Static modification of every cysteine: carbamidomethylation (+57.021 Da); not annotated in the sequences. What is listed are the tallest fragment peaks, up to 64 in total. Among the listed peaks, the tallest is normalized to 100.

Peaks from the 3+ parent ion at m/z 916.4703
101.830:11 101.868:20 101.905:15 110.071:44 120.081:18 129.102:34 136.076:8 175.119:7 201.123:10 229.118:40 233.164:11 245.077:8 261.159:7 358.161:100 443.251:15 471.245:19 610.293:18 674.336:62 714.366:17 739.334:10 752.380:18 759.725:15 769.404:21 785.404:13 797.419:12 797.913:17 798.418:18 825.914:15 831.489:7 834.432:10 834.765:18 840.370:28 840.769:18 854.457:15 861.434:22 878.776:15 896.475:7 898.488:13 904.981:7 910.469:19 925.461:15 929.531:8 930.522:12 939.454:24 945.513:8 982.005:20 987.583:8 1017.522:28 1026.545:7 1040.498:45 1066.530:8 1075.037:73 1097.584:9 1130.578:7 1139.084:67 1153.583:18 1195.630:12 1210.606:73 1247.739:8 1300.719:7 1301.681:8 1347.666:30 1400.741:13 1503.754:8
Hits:
- LDEIKDALQAFGVHGLTVTEASGYGR, probability 99%
Modifications: none | Monoisotopic mass: 2746.3926 Da | Mass error: -1.3 ppm | Explained intensity: 82% | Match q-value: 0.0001 | From protein: Nitrogen regulatory protein P-II (glnB, A0A2A2ULR8) | Protein's organism: Streptomyces albidoflavus | Order not shown by the fragments: V18-T19, A21-G25
Explained peaks:
ion	m/z
y1	175.119
y6	610.293
y7	739.334
y9	939.454
y10	1040.498
y11	1153.583
y12	1210.606
y13	1347.666
y13²⁺	674.336
y15	1503.754
y15²⁺	752.380
y16²⁺	825.914
y17²⁺	861.434
y18²⁺	925.461
y19²⁺	982.005
y20²⁺	1017.522
y21²⁺	1075.037
y22²⁺	1139.084
y23²⁺	1195.630
y23³⁺	797.419
y25³⁺	878.776
b2	229.118
b3	358.161
b4	471.245
b6	714.366
b7	785.404
b8	898.488
b9	1026.545
b10	1097.584
b12	1301.681
b13	1400.741
b14²⁺	769.404
b15²⁺	797.913
b16²⁺	854.457
b17²⁺	904.981
y21-NH3²⁺	1066.530
y22-NH3²⁺	1130.578
b17-NH3²⁺	896.475
b18-H2O²⁺	945.513
a2	201.123
a4	443.251
precursor-H2O³⁺	910.469
int(DE)	245.077
imm H	110.071
imm F	120.081
imm Y	136.076
b15²⁺ M+1	798.418

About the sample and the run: The digesting enzyme was trypsin. Mass spectrometer: Orbitrap Exploris 480. Fragmentation method: HCD.